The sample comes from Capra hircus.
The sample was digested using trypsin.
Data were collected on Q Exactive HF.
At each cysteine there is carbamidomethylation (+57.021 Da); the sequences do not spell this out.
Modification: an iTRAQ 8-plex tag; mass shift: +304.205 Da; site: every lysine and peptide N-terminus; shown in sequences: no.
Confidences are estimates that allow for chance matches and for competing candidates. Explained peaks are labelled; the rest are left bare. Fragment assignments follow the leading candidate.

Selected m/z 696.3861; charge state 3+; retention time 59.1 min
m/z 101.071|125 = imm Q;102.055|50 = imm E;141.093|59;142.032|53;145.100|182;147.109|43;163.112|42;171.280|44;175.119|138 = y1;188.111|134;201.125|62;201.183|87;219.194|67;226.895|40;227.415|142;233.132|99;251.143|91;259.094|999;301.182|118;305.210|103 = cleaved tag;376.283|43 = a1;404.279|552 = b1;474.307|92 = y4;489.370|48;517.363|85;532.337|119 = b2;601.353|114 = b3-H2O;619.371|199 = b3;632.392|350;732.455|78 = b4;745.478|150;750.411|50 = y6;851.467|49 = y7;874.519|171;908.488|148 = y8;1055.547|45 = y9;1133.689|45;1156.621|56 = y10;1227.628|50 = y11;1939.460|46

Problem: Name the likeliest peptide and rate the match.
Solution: VQSLQATFGTFESLVR
Posterior probability: 0.99
Alternative assignments: none close

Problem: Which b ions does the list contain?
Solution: b1, b2, b3 and b4.

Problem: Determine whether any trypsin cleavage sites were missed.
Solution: It has none.

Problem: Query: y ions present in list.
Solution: y1, y4, y6, y7, y8, y9, y10 and y11.